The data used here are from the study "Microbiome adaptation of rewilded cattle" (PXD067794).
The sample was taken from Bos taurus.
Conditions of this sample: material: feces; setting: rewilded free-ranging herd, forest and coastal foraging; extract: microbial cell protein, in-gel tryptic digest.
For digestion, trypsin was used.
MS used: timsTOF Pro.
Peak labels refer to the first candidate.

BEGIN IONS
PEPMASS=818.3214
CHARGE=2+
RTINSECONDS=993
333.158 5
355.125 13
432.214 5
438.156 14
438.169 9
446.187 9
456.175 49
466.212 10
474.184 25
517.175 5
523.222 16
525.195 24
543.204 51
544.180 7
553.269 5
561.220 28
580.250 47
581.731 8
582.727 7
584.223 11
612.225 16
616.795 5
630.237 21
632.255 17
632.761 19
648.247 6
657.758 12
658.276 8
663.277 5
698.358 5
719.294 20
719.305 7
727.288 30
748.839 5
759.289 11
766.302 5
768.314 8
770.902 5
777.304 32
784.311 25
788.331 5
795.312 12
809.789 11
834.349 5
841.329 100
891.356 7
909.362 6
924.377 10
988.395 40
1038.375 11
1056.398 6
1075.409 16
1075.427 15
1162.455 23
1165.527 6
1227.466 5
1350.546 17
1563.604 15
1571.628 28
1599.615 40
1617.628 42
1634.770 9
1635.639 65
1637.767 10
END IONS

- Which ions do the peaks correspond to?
  466.212 is y4+ | 523.222 is y5+ +G | 580.250 is y6+ +G | 727.288 is y7+ +M(+15.99) | 784.311 is y8+ +G | 841.329 is y9+ +G | 988.395 is y10+ +F | 1075.427 is y11+ +S | 1162.455 is y12+ +S | 581.731 is y12++ | 632.255 is y13++ +T | 1350.546 is y14+ +S | 719.294 is y15++ +S | 474.184 is b5+ | 561.220 is b6+ +S | 648.247 is b7+ +S | 795.312 is b8+ +F | 909.362 is b10+ +GG | 1056.398 is b11+ +M(+15.99) | 1227.466 is b14+ +GGG | 766.302 is y8-H2O+ | 355.125 is b4-H2O+ | 456.175 is b5-H2O+ | 543.204 is b6-H2O+ | 544.180 is b6-NH3+ | 630.237 is b7-H2O+ | 777.304 is b8-H2O+ | 891.356 is b10-H2O+ | 1038.375 is b11-H2O+ | 446.187 is a5+ | 1635.639 is parent+ | 632.761 is y13++ isotope

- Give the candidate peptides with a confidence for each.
  (-17.03)-QSSSTSSFGGM(+15.99)GGGSM(+15.99)R
Assignment confidence: 99%